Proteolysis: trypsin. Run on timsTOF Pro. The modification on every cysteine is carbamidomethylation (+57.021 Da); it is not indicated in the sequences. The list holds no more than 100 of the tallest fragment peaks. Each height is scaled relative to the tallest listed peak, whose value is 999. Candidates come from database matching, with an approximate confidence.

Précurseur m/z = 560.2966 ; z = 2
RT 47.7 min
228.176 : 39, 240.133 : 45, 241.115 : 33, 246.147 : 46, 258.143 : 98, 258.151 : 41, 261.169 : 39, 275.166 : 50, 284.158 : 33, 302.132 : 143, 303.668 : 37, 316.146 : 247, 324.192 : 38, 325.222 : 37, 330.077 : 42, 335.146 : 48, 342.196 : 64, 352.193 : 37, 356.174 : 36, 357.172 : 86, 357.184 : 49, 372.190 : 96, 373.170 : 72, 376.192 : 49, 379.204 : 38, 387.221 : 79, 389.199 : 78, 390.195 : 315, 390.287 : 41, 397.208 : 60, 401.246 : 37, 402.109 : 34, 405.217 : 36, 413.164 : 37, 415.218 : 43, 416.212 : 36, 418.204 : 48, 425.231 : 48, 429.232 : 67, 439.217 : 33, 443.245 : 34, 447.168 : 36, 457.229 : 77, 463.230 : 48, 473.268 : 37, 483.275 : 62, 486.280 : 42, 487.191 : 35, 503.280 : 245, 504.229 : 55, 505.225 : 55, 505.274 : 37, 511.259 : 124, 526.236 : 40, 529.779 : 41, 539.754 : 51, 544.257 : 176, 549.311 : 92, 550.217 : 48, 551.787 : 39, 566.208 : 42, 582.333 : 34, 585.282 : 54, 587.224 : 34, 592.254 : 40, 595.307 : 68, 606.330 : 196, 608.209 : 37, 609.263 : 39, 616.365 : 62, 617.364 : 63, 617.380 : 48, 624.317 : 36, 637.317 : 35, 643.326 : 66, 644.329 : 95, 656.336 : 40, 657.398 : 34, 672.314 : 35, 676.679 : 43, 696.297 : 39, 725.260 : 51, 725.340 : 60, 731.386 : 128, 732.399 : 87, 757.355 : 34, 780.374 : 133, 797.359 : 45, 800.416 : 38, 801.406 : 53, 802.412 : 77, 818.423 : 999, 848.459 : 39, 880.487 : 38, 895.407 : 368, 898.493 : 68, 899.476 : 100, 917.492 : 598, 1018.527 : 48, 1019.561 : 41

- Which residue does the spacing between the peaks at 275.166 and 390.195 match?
  A gap of 115.029 fits aspartate (D), residue mass 115.027.

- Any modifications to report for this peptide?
  None to report.

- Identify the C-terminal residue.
  Residue: lysine (K).

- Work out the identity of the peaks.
  y2-NH3 = 258.143, y2 = 275.166, b3-H2O = 284.158, int. VSD = 302.132, int. SDL = 316.146, int. LDQ = 357.172, y3-H2O = 372.190, y3-NH3 = 373.170, b4 = 389.199, y3 = 390.195, int. VSDL = 415.218, int. SDLL = 429.232, int. DLLD = 457.229, y4 = 503.280, b5 = 504.229, parent-NH3++ = 551.787, y5 = 616.365, y6 = 731.386, y7-H2O = 800.416, y7-NH3 = 801.406, y7 = 818.423, y8-H2O = 899.476, y8 = 917.492, y9 = 1018.527

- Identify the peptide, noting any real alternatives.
  TTVSDLLDQK [high]

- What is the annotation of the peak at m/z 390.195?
  You are looking at y3 at m/z 390.195, which corresponds to the last 3 residues (DQK), charge 1+.